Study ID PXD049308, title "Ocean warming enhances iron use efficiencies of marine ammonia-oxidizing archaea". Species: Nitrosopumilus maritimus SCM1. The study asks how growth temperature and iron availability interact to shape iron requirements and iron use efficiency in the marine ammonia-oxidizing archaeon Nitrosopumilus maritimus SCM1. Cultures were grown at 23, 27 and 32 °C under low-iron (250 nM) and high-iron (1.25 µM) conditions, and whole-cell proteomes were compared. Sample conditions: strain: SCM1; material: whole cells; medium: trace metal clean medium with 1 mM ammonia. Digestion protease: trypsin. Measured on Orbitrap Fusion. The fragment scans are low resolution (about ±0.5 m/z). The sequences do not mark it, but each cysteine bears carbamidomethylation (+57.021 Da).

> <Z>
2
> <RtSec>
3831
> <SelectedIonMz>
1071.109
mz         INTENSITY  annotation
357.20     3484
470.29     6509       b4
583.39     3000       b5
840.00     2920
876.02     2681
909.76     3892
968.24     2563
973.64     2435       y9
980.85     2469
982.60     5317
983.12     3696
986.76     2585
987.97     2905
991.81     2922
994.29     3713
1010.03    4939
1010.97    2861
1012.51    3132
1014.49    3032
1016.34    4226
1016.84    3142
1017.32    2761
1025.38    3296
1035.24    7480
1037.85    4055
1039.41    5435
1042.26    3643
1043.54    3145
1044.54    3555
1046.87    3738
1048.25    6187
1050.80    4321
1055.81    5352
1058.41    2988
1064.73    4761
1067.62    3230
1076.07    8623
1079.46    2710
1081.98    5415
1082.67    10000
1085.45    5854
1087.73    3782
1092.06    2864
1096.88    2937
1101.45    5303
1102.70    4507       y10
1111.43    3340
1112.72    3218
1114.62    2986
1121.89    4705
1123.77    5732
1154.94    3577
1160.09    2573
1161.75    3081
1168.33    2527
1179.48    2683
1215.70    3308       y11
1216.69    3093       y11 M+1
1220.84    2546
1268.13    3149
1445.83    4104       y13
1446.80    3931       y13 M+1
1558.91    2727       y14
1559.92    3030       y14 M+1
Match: IINEIITELENATSIVIQK, 90%
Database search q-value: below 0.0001 | Measured neutral mass: 2140.203 Da